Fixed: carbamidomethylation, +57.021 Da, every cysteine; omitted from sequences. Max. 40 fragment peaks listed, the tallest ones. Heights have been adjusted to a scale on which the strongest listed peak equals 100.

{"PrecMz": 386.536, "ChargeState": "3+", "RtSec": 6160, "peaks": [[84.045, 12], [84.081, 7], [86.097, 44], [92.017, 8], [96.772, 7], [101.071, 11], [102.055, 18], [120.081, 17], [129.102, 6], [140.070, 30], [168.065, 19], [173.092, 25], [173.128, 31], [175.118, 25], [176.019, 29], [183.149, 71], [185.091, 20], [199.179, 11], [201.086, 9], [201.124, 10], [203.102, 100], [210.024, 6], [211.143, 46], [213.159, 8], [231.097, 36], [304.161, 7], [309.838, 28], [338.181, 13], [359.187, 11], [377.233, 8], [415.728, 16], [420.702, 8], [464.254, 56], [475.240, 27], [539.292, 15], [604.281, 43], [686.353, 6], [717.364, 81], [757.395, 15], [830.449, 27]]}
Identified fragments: 175.12: y1+ | 338.18: y2+ | 475.24: y3+ | 604.28: y4+ | 717.36: y5+ | 359.19: y5++ | 830.45: y6+ | 415.73: y6++ | 464.25: y7++ | 309.84: y7+++ | 231.10: b2+ | 203.10: a2+ | 183.15: int PL-CO | 211.14: int PL | 84.05: imm(E-H2O) | 86.10: imm(L/I) | 102.06: imm(E)
Peptide candidates: {"TEPLIEHYR": 0.99}
Mods: none
Chemical formula: C52H80N14O16
Bond coverage: 7 of 8
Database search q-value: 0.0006
Observed mass: 1156.586 Da
Order not fixed by the main ion series: T1-E2

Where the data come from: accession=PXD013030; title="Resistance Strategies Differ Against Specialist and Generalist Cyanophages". The study examines how naturally resistant marine Synechococcus cyanobacteria resist infection by specialist and generalist cyanophages, and whether resistance acts outside the cell (blocking entry) or inside it (arrest during infection). Proteomics was run on cyanobacterial cultures infected with cyanophages, plus an uninfected culture. The sample: organism: Synechococcus; treatment: cyanophage infection. Proteins were subjected to digestion with trypsin. The instrument was Q Exactive, and the fragmentation method was HCD.